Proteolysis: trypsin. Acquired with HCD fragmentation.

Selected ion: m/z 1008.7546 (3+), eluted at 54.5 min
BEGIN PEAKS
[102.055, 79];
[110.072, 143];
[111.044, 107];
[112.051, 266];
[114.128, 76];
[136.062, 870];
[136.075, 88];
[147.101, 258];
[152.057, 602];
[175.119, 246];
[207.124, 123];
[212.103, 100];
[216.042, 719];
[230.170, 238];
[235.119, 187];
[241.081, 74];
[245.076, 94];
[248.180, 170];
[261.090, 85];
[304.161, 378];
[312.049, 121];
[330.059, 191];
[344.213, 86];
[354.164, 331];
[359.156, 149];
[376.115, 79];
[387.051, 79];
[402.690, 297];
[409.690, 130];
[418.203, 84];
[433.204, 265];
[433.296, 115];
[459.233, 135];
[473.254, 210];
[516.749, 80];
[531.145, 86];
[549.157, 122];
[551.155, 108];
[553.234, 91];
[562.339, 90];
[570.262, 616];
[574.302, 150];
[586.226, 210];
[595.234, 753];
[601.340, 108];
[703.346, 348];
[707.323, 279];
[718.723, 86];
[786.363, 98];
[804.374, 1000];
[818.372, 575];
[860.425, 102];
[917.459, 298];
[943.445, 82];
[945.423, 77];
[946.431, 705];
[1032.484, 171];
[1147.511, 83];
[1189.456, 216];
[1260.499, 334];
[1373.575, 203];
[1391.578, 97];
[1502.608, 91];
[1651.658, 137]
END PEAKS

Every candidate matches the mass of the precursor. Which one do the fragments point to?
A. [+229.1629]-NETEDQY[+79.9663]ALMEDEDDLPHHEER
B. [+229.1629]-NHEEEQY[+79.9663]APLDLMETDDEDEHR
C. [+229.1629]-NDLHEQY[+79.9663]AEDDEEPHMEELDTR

Answer: A

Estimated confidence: 99%
Assigned peaks: 102.055 immonium E | 110.072 immonium H | 136.075 immonium Y | 175.119 y(1) | 207.124 PH-28 internal | 216.042 immonium Y(ph) | 230.170 intact tag | 235.119 PH internal | 245.076 ED internal | 261.090 ME internal | 304.161 y(2) | 344.213 b(1) | 354.164 y(5)^2 | 376.115 MED internal | 402.690 y(6)^2 | 433.204 y(3) | 459.233 y(7)^2 | 473.254 b(2) | 516.749 y(8)^2 | 553.234 y(4)-17 | 570.262 y(4) | 574.302 b(3) | 703.346 b(4) | 707.323 y(5) | 786.363 y(6)-18 | 804.374 y(6) | 818.372 b(5) | 917.459 y(7) | 946.431 b(6) | 1032.484 y(8) | 1147.511 y(9) | 1189.456 b(7) | 1260.499 b(8) | 1373.575 b(9) | 1391.578 y(11) | 1502.608 y(12)-18 | 1651.658 y(13)